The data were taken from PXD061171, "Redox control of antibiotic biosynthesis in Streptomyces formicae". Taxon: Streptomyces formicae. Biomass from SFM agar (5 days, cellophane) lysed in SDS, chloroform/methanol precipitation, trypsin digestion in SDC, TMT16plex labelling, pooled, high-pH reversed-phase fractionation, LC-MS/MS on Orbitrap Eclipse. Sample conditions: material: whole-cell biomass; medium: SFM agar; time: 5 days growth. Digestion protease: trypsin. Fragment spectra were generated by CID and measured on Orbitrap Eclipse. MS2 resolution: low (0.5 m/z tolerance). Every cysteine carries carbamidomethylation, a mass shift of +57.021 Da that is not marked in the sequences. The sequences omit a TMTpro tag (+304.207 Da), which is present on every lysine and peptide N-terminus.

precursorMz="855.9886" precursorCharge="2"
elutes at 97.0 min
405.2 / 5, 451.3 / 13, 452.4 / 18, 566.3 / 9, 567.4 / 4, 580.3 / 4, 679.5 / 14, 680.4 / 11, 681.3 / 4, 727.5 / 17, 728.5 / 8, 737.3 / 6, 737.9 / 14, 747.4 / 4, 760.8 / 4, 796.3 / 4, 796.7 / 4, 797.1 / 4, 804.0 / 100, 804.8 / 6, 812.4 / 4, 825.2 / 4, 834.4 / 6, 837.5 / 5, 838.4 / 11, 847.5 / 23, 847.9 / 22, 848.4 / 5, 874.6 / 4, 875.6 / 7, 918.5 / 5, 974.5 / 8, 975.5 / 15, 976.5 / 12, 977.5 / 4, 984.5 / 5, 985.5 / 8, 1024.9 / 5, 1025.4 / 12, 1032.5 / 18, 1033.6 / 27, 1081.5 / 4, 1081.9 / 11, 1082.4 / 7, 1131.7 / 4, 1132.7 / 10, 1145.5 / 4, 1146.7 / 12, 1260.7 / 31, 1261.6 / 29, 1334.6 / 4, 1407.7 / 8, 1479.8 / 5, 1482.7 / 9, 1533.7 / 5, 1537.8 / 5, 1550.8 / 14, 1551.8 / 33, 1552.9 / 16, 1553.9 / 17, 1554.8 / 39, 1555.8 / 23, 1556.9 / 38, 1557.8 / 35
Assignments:
  451.3 y1
  580.3 y2
  727.5 y3
  874.6 y4
  975.5 y5
  1032.5 y6
  1145.5 y7
  452.4 b1
  566.3 b2
  679.5 b3
  837.5 b5
  984.5 b6
  1131.7 b7
  1260.7 b8
  567.4 b2 13C
  728.5 y3 13C
  976.5 y5 13C
  1261.6 b8 13C
Sequences that fit:
1. FNLGTFFEK (prob. 99%)
Modified residues: only the fixed ones
Explained intensity: 26%
Backbone bonds with an ion: 8 of 8
Precursor neutral mass: 1709.963 Da
Order taken from the database: none